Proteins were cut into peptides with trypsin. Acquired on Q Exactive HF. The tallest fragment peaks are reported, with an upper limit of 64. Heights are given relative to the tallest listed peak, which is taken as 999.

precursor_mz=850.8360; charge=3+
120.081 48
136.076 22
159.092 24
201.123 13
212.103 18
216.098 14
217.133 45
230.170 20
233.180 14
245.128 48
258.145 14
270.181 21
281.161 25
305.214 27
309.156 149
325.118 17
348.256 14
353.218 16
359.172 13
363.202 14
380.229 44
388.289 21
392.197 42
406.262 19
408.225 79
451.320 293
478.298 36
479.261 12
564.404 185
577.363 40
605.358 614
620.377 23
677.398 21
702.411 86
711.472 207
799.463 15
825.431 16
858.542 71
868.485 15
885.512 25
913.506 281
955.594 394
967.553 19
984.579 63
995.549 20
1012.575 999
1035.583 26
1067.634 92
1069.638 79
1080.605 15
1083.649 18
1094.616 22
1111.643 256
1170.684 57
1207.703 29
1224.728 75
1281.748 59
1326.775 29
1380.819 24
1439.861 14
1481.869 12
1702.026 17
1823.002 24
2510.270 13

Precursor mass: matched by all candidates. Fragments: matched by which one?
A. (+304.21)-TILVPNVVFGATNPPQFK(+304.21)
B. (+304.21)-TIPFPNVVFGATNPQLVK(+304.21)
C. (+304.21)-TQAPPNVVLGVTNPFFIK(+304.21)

Chosen: C ((+304.21)-TQAPPNVVLGVTNPFFIK(+304.21)).

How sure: 0.99
Annotated peaks:
| m/z | ion |
|---|---|
| 120.081 | F immonium |
| 201.123 | int. VT |
| 212.103 | int. PN |
| 216.098 | int. TN |
| 217.133 | int. PF-CO |
| 245.128 | int. PF |
| 258.145 | int. GVT |
| 270.181 | int. VLG |
| 305.214 | cleaved tag |
| 309.156 | int. PPN |
| 359.172 | int. NPF |
| 392.197 | int. PFF |
| 406.262 | b1 |
| 408.225 | int. PPNV |
| 451.320 | y1 |
| 478.298 | y5++ |
| 564.404 | y2 |
| 577.363 | a3 |
| 605.358 | b3 |
| 620.377 | int. PPNVVL |
| 702.411 | b4 |
| 711.472 | y3 |
| 799.463 | b5 |
| 858.542 | y4 |
| 885.512 | a6 |
| 913.506 | b6 |
| 955.594 | y5 |
| 984.579 | a7 |
| 995.549 | b7-NH3 |
| 1012.575 | b7 |
| 1069.638 | y6 |
| 1083.649 | a8 |
| 1094.616 | b8-NH3 |
| 1111.643 | b8 |
| 1170.684 | y7 |
| 1207.703 | b9-NH3 |
| 1224.728 | b9 |
| 1281.748 | b10 |
| 1326.775 | y9 |
| 1380.819 | b11 |
| 1439.861 | y10 |
| 1481.869 | b12 |
| 1823.002 | b15-NH3 |